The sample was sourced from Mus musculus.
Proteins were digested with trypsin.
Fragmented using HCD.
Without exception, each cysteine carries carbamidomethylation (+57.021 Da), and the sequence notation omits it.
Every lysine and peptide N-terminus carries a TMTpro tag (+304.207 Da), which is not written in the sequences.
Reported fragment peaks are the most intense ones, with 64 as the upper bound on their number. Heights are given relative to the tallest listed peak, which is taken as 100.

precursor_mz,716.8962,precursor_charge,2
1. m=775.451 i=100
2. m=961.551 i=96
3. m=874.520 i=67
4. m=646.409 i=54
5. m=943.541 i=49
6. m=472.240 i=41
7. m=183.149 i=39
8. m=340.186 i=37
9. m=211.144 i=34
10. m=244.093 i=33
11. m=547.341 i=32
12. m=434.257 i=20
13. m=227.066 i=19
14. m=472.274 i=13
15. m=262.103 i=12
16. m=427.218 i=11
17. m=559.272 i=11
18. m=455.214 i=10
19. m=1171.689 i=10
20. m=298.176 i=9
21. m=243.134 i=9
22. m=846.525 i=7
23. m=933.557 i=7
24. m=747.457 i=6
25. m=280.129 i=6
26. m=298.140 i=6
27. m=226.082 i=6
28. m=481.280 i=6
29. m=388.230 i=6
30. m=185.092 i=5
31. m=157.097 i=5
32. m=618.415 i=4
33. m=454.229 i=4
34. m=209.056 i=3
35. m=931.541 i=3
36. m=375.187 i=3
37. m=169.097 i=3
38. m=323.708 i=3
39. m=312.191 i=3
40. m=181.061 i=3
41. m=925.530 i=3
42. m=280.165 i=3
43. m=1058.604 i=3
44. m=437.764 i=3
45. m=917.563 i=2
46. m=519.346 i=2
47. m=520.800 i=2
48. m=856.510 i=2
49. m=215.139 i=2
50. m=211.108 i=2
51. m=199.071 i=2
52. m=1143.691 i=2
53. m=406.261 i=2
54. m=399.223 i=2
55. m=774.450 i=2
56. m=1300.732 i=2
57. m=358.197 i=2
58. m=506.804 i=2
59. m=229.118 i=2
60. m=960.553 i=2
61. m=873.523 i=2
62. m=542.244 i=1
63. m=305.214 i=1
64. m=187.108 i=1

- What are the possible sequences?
  ELVEVSPLEN
Match confidence: 0.99

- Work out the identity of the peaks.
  {"int(SP-CO)": 157.10, "int(VS-H2O)": 169.10, "int(PL-CO)": 183.15, "int(SP)": 185.09, "int(VS)": 187.11, "int(VE-H2O)": 211.11, "int(PL)": 211.14, "int(LE-CO)": 215.14, "int(VE)": 229.12, "int(LE)": 243.13, "y2-H2O": 244.09, "y2": 262.10, "int(SPL-H2O)": 280.17, "int(SPL)": 298.18, "intact tag": 305.21, "int(PLE)": 340.19, "y3": 375.19, "a1": 406.26, "int(SPLE)": 427.22, "b1": 434.26, "y4-H2O": 454.23, "y4-NH3": 455.21, "y4": 472.24, "a2": 519.35, "y5-NH3": 542.24, "b2": 547.34, "y5": 559.27, "a3": 618.42, "b3": 646.41, "a4": 747.46, "b4": 775.45, "a5": 846.53, "b5-H2O": 856.51, "b5": 874.52, "a6": 933.56, "b6-H2O": 943.54, "b6": 961.55, "b7": 1058.60, "a8": 1143.69, "b8": 1171.69, "b9": 1300.73}

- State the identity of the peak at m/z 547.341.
  At m/z 547.341: b2, corresponding to the first 2 residues (EL), charge 1+.